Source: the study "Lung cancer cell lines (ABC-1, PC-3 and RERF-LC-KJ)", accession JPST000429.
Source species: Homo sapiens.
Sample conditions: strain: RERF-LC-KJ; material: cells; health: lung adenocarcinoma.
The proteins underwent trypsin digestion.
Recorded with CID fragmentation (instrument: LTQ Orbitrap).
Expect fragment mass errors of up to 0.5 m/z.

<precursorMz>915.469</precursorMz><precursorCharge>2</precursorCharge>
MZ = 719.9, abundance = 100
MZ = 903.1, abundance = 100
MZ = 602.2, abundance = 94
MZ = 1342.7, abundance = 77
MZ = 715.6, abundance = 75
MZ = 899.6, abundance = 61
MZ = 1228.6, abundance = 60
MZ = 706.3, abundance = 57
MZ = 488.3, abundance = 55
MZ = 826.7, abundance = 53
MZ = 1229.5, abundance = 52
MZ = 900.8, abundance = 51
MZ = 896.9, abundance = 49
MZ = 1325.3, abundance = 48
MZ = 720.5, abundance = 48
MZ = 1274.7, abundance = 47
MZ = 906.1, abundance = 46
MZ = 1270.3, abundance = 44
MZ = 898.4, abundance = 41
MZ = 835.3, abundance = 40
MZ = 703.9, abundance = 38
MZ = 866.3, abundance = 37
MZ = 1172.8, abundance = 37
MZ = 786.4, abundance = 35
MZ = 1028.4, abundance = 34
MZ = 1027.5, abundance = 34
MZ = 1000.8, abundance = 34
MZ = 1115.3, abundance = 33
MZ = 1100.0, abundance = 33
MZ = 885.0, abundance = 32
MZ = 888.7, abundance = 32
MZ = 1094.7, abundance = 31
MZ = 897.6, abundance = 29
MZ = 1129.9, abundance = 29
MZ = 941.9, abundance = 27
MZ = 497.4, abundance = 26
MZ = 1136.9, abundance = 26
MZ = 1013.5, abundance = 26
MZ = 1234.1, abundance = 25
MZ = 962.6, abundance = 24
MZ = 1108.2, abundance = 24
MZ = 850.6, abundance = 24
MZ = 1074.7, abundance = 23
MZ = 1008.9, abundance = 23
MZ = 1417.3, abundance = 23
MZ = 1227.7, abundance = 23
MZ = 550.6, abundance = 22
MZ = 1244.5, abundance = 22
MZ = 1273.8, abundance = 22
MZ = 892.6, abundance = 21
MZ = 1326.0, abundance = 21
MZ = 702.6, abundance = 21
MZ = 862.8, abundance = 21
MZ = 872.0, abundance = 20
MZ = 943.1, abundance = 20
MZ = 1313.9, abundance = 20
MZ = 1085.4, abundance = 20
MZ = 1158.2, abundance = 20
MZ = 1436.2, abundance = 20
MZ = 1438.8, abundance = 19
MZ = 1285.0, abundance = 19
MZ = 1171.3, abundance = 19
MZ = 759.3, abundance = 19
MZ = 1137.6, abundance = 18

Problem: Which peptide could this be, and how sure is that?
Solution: YLDPQWQLALNPSER (almost certain, 99%)

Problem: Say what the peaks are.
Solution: {"488.3": "y4", "602.2": "y5", "719.9": "y12(2+)", "786.4": "y7", "899.6": "y8", "1027.5": "y9", "1228.6": "b10", "1229.5": "b10+i", "1342.7": "b11", "1438.8": "y12"}

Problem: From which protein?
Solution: Ectonucleotide pyrophosphatase/phosphodiesterase family member 1 (ENPP1, P22413), residues 513 to 527.

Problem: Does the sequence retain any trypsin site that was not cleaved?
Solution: Missed cleavages: none.

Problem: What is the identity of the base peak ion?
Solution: The identity of the m/z 719.9 peak is y12(2+): the last 12 residues (PQWQLALNPSER), charge 2+.

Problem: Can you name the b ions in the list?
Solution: b10 and b11.